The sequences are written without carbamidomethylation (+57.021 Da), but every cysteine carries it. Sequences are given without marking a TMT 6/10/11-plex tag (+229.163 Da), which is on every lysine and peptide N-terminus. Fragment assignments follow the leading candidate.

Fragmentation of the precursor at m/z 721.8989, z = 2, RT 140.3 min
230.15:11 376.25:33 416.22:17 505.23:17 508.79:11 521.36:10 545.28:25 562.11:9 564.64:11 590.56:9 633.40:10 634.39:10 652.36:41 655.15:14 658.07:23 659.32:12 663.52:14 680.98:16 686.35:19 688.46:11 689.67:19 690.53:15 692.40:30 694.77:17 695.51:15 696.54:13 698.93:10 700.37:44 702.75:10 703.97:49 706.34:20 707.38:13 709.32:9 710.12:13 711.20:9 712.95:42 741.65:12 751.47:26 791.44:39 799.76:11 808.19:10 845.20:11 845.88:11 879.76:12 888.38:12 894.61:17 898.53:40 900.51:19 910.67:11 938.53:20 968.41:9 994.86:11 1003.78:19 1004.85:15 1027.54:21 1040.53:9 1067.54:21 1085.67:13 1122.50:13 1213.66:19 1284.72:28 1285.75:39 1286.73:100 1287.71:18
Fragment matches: 376.25 [y1] | 505.23 [y2] | 652.36 [y3] | 751.47 [y4] | 898.53 [y5] | 1027.54 [y6] | 416.22 [b2] | 545.28 [b3] | 692.40 [b4] | 791.44 [b5] | 938.53 [b6] | 1067.54 [b7] | 712.95 [p-H2O^2]
Call: GEQ[+0.9840]FVFEK
Conf.: almost certain, 99%
Modified residues: deamidation on Q3; Bond coverage: 6 of 7; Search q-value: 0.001; Protein: Beta-crystallin B2 (Crybb2, P62696); Location: 69-76

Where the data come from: Sample: Mus musculus. The study tests whether alternative complement pathway factor B (Cfb) is needed for sub-RPE deposit formation in Efemp1 R345W knock-in mice, a model with features of age-related macular degeneration. Eye proteomes from aged mice of different genotypes were compared by TMT11 multiplexed quantitative proteomics. All runs are fractions of one pooled labelled sample. Digest: trypsin. The instrument was Orbitrap Fusion Lumos, and the fragmentation method was CID. Fragments were measured at unit resolution, so match them within 0.5 m/z.